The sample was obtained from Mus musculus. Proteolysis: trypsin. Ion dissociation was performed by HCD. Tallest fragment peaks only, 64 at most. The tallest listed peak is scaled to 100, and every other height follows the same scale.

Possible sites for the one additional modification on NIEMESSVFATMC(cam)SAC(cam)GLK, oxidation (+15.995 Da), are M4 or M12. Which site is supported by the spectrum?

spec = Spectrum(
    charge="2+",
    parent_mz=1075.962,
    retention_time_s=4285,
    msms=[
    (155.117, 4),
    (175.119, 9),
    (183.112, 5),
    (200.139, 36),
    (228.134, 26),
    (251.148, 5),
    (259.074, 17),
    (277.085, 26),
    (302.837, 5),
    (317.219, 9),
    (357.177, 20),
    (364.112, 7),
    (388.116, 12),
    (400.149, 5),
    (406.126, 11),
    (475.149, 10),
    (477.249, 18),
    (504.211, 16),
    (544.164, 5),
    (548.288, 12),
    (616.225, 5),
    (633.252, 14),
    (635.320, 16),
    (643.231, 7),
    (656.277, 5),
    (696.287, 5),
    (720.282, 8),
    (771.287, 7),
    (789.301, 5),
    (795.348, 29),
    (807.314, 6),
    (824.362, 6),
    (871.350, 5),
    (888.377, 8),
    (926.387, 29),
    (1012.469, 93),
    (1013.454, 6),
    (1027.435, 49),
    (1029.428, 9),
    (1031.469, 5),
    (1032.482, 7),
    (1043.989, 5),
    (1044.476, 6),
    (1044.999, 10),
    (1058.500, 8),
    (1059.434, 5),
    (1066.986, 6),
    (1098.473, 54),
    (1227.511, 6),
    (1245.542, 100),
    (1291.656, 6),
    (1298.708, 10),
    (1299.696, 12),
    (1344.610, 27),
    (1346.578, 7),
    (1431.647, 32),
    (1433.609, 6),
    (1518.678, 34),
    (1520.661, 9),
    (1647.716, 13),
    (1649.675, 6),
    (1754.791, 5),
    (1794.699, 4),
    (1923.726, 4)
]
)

M4 fits y9 at 1027.435, y10 at 1098.473 and y11 at 1245.542; the alternative, M12, fails to. The site turns out to be M4: NIEM(ox)ESSVFATMC(cam)SAC(cam)GLK.

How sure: 0.99
Identified fragments: 200.139: a2 | 228.134: b2 | 259.074: int. EM(ox)-H2O | 277.085: int. EM(ox) | 317.219: y3 | 357.177: b3 | 388.116: int. EM(ox)E-H2O | 406.126: int. EM(ox)E | 477.249: y4 | 504.211: b4 | 548.288: y5 | 616.225: b5-NH3 | 633.252: b5 | 635.320: y6 | 720.282: b6 | 789.301: b7-H2O | 795.348: y7 | 807.314: b7 | 824.362: y15++ | 888.377: b8-H2O | 926.387: y8 | 1027.435: y9 | 1098.473: y10 | 1245.542: y11 | 1344.610: y12 | 1431.647: y13 | 1518.678: y14 | 1647.716: y15